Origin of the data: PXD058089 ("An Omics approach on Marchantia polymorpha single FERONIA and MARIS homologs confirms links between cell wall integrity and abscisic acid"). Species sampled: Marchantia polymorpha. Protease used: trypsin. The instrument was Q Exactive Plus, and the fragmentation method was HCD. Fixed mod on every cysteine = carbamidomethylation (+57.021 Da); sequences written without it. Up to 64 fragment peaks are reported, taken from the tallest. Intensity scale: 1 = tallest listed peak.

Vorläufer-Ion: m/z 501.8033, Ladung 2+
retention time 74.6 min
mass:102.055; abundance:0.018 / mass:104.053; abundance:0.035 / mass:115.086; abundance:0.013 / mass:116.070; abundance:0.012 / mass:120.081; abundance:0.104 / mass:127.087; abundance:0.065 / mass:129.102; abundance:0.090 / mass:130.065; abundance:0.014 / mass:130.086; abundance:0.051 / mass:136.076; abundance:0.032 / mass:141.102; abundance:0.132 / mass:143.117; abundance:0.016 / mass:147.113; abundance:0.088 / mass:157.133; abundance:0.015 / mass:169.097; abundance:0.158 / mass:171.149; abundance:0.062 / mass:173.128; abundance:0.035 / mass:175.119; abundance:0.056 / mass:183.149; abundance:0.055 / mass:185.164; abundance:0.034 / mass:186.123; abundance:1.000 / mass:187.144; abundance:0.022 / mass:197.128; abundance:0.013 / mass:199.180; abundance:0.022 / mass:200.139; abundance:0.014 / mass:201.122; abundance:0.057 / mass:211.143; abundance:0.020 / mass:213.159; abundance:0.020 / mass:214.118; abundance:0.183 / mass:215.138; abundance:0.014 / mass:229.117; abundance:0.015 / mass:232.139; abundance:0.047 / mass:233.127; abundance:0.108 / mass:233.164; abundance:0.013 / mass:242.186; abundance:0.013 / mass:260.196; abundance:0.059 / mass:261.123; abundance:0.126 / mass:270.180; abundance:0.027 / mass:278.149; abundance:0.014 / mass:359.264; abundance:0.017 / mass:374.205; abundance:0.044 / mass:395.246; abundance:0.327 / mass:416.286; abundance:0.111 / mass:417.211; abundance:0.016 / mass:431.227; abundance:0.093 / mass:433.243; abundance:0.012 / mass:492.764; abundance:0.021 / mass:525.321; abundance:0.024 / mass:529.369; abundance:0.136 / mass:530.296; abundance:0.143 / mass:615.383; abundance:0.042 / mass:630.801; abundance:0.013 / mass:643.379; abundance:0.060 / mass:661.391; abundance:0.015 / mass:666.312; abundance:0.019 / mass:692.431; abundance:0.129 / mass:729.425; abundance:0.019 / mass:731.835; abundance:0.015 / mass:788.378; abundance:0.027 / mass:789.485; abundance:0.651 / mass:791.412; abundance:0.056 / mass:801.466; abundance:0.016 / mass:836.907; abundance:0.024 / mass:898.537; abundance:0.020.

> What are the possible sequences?
NVPYIGVLK (confident)

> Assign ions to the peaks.
129.10 → y1-H2O
130.09 → y1-NH3
136.08 → immonium Y
147.11 → y1
185.16 → int VL-CO
186.12 → a2
197.13 → int VP
213.16 → int VL
214.12 → b2
233.13 → int PY-CO
242.19 → y2-H2O
260.20 → y2
261.12 → int PY
270.18 → int IGV
359.26 → y3
374.21 → int PYI
395.25 → y7(2+)
416.29 → y4
431.23 → int PYIG
433.24 → int YIGV
529.37 → y5
530.30 → int PYIGV
643.38 → int PYIGVL
692.43 → y6
789.49 → y7